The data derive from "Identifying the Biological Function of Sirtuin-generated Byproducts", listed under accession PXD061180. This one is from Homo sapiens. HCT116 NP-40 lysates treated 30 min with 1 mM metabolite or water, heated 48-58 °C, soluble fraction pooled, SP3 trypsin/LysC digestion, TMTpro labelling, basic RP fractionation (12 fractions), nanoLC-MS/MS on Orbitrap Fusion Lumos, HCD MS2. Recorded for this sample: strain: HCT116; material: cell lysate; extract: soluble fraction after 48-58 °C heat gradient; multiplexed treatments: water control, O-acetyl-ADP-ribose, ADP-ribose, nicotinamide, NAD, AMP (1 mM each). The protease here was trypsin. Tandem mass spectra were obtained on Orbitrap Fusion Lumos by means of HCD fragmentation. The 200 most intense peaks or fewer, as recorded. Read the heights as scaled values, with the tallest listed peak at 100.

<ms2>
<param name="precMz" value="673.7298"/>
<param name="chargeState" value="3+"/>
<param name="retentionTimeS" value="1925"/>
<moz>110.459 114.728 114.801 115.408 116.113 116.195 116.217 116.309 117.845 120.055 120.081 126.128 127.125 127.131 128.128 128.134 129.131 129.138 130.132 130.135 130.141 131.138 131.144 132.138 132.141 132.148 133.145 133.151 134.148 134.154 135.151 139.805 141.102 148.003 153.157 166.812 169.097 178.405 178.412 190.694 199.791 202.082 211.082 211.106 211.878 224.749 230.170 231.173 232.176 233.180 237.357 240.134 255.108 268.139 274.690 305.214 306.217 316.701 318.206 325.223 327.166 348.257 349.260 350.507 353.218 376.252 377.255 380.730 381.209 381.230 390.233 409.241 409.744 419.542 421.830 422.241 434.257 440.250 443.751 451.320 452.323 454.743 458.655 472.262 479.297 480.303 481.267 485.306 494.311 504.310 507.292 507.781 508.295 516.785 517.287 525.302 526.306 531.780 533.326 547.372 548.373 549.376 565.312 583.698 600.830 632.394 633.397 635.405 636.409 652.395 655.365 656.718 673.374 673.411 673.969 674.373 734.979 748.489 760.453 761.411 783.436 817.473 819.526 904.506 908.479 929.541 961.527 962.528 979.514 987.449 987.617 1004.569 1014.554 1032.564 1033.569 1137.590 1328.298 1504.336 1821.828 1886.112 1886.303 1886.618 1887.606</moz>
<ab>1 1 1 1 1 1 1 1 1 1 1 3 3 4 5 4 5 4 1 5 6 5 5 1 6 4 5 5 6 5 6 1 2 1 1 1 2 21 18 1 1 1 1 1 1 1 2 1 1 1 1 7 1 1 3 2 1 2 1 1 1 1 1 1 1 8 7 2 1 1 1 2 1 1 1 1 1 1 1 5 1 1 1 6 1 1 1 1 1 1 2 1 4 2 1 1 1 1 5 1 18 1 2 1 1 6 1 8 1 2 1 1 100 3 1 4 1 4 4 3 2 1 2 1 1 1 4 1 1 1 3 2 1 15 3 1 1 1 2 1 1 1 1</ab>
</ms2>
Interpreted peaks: reporter ion (126.13) | reporter ion (127.13) | reporter ion (127.13) | reporter ion (128.13) | reporter ion (128.13) | reporter ion (129.13) | reporter ion (129.14) | reporter ion (130.13) | reporter ion (130.14) | reporter ion (130.14) | reporter ion (131.14) | reporter ion (131.14) | reporter ion (132.14) | reporter ion (132.14) | reporter ion (132.15) | reporter ion (133.15) | reporter ion (133.15) | reporter ion (134.15) | reporter ion (134.15) | reporter ion (135.15) | int. GSG (202.08) | int. APA (240.13) | y2++ (274.69) | intact tag (305.21) | intact tag iso1 (306.22) | y3++ (318.21) | int. PAAL (353.22) | b1 (434.26) | int. PAALS (440.25) | y1 (451.32) | y1 iso1 (452.32) | y7-H2O++ (485.31) | y7++ (494.31) | b2 (533.33) | y2 (548.37) | y2 iso1 (549.38) | b3 (632.39) | b3 iso1 (633.40) | y3 (635.41) | y3 iso1 (636.41) | y4 (748.49) | b4 (760.45) | b5 (817.47) | y5 (819.53) | b6 (904.51) | b7 (961.53) | b7 iso1 (962.53) | y7 (987.62) | a8 (1004.57) | b8-H2O (1014.55) | b8 (1032.56) | b8 iso1 (1033.57)
Likeliest peptide: (+304.21)-EVVQGSGAPAALSPK(+304.21) 0.99
Mods: a TMTpro tag on the N-terminus and a TMTpro tag on K15
Chemical formula: C77[13C]14H153N19[15N]4O27
Theoretical neutral mass: 2018.1657 Da
Precursor error: +0.9 ppm
Backbone bonds with an ion: 13 of 14
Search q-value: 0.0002
Order taken from the database: P9-A10